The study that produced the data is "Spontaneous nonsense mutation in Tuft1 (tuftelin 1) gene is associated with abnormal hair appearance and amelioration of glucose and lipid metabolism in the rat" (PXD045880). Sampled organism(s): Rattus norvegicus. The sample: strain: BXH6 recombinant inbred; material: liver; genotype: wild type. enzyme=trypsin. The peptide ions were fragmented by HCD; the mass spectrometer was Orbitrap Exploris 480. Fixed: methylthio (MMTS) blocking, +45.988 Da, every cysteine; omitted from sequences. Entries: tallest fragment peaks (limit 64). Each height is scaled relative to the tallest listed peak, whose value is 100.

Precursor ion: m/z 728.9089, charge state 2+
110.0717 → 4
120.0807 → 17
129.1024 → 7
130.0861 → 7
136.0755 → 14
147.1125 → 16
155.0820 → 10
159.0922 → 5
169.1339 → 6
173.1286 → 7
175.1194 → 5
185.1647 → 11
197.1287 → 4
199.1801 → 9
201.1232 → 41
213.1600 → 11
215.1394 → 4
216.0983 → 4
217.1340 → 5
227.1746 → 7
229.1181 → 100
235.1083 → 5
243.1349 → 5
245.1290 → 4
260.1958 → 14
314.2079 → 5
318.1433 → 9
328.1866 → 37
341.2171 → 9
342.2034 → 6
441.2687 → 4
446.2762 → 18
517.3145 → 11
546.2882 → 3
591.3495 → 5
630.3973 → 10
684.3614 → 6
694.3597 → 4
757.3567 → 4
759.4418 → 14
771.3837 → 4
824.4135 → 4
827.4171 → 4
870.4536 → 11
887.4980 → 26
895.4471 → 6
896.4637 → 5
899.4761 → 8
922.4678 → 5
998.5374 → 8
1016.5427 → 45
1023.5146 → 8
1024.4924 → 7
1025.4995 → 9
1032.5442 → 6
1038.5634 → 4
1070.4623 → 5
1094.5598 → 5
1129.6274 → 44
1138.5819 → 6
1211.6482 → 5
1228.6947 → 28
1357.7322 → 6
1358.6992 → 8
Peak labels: {"129.1024": "y1-H2O", "130.0861": "y1-NH3", "147.1125": "y1", "159.0922": "Imm-W", "185.1647": "int. VL-CO", "201.1232": "a2", "213.1600": "int. VL", "215.1394": "int. LE-CO", "229.1181": "b2", "243.1349": "int. LE", "260.1958": "y2", "328.1866": "b3", "342.2034": "int. EVL", "441.2687": "b4", "446.2762": "y3", "517.3145": "y4", "630.3973": "y5", "759.4418": "y6", "827.4171": "b7", "887.4980": "y7", "998.5374": "y8-H2O", "1016.5427": "y8", "1129.6274": "y9", "1228.6947": "y10", "1357.7322": "y11"}
Best hit: VEVLEQELAWLK [near certain]
PTMs: none
Molecular formula: C68H109N15O20
Precursor mass error: +4.1 ppm
Intensity explained: 66%
Backbone bonds with an ion: 11 of 11
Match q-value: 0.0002
Protein: Ethanolamine kinase 2 (Etnk2, D3ZRW8)
Residues: 221-232
Organism: Rattus norvegicus
Order taken from the database: none